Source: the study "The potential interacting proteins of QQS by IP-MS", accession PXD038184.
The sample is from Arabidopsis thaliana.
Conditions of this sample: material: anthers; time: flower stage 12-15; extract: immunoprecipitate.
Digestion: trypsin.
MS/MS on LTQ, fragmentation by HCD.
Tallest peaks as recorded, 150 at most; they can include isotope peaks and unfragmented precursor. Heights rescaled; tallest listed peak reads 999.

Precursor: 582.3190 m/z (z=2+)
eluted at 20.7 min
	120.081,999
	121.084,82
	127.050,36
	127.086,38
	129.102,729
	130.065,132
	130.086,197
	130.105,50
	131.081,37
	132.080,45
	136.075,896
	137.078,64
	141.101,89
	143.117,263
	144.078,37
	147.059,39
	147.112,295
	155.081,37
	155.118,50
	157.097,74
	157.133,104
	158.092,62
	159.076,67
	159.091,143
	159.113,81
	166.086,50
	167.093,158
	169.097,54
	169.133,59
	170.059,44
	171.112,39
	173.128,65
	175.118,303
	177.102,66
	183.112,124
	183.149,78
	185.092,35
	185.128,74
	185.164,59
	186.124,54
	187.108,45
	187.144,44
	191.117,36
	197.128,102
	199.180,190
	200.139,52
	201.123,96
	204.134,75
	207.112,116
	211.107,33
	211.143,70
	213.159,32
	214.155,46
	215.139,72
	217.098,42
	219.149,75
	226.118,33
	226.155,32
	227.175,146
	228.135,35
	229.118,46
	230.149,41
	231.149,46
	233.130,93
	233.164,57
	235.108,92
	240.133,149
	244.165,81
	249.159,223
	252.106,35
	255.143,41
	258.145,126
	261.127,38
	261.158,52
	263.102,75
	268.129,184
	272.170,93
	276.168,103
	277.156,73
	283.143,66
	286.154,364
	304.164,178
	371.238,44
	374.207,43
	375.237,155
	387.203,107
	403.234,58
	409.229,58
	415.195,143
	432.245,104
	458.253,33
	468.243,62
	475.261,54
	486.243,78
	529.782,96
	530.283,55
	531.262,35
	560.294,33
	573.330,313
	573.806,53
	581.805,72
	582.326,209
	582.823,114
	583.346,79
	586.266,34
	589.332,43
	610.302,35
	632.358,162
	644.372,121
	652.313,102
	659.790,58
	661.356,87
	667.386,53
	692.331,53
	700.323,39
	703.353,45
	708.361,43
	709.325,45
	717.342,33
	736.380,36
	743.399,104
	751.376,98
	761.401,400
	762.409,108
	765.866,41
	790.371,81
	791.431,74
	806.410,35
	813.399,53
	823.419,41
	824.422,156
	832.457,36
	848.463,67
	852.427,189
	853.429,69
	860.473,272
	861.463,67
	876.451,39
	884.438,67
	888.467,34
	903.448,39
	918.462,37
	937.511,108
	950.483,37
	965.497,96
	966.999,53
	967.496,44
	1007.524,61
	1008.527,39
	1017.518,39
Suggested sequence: (fo)-KFVESLGVEK
Conf.: medium, 80%
Competing matches: K(fo)FVESLGVEK [very low, 10%]
Peaks accounted for (top candidate): 120.08 = immonium F | 121.08 = immonium F+i | 129.10 = a1 | 130.09 = y1-NH3 | 130.11 = a1+i | 147.11 = y1 | 157.10 = b1 | 258.15 = y2-H2O | 276.17 = a2 | 286.15 = b2-H2O | 304.16 = b2 | 375.24 = a3 | 403.23 = b3 | 432.25 = y4 | 573.81 = p-NH3^2 | 632.36 = y6 | 743.40 = y7-H2O | 761.40 = y7 | 762.41 = y7+i | 860.47 = y8 | 1007.52 = y9 | 1008.53 = y9+i | 1017.52 = b9